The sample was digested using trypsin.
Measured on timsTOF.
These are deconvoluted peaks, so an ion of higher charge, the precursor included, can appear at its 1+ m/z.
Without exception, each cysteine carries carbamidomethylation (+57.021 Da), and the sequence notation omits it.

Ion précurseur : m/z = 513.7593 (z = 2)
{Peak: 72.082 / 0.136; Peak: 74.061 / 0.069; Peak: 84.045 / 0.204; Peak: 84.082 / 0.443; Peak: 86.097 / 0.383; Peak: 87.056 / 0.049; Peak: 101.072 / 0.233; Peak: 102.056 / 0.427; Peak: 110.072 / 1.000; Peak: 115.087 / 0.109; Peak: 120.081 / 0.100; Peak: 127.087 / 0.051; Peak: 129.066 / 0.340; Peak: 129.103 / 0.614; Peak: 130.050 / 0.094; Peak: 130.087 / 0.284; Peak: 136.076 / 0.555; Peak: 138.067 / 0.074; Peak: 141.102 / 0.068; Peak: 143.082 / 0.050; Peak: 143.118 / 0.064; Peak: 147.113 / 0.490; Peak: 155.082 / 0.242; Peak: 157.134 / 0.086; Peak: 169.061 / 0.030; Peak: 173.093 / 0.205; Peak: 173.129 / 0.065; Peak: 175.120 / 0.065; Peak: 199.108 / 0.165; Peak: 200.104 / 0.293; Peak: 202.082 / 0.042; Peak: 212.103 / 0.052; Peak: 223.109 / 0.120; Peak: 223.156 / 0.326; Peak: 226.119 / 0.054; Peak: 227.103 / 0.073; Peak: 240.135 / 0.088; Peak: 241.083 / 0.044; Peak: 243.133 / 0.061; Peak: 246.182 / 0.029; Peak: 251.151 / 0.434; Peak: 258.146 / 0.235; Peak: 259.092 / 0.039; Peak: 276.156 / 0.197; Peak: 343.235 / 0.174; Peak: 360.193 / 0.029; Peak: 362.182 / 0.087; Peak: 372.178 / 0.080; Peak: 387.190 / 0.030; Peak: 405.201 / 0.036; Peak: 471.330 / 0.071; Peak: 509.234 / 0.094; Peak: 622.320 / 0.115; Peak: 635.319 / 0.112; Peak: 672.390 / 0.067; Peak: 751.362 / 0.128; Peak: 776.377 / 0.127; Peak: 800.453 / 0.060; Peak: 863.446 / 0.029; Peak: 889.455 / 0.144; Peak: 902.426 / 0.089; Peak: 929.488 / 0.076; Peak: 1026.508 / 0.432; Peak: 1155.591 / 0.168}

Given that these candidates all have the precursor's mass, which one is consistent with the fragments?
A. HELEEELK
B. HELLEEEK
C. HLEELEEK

C
In terms of matched b and y ions, the counts are 3 for A, 6 for B and 9 for C.

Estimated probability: 0.99
What each peak is:
y1 147.113
y2 276.156
y3 405.201
y6 776.377
y7 889.455
b2 251.151
b4 509.234
b5 622.320
b6 751.362
y1-H2O 129.103
y1-NH3 130.087
y2-H2O 258.146
y3-H2O 387.190
b3-H2O 362.182
a2 223.156
parent 1026.508
int. LEE 372.178
E-H2O immonium 84.045
K-NH3 immonium 84.082
L/I immonium 86.097
E immonium 102.056
H immonium 110.072